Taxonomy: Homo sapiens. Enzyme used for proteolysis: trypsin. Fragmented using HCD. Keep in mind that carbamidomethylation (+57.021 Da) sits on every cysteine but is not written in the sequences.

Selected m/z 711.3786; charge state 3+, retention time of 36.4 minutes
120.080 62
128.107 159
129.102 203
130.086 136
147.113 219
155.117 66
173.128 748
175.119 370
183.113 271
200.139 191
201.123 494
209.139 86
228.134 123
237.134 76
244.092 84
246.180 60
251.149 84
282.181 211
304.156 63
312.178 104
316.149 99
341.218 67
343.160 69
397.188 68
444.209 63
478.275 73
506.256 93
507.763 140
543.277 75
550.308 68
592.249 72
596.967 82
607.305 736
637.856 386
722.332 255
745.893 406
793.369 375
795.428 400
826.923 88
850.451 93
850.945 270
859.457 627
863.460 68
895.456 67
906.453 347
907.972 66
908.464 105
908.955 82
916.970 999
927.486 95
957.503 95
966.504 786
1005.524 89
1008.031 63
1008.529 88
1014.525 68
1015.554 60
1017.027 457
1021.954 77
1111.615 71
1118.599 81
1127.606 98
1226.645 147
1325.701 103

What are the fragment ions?
916.970: y16++
966.504: y17++
173.128: a2+
607.305: y5+
859.457: y15++
201.123: b2+
1017.027: y18++
745.893: y13++
795.428: y14++
637.856: y11++
793.369: y7+
175.119: y1+
906.453: y8+
183.113: b2-H2O+
850.945: y15-NH3++
722.332: y6+
282.181: b3-H2O+
200.139: internal QV-CO
507.763: b9++
228.134: internal QV
908.464: y16-NH3++
312.178: y2+
316.149: internal TVD
1127.606: b10+
957.503: y17-H2O++
850.451: y15-H2O++
506.256: y4+
1005.524: y9+
1008.529: y18-H2O++ 13C
244.092: internal DQ
1118.599: y10+
543.277: b5+
343.160: internal VDQ
397.188: y7++
1014.525: b9+
907.972: y16-H2O++
1008.031: y18-H2O++
444.209: internal TVDQ
304.156: y5++

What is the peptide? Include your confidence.
VTVDQVTDRLVIADTGHHR (confidence 0.99)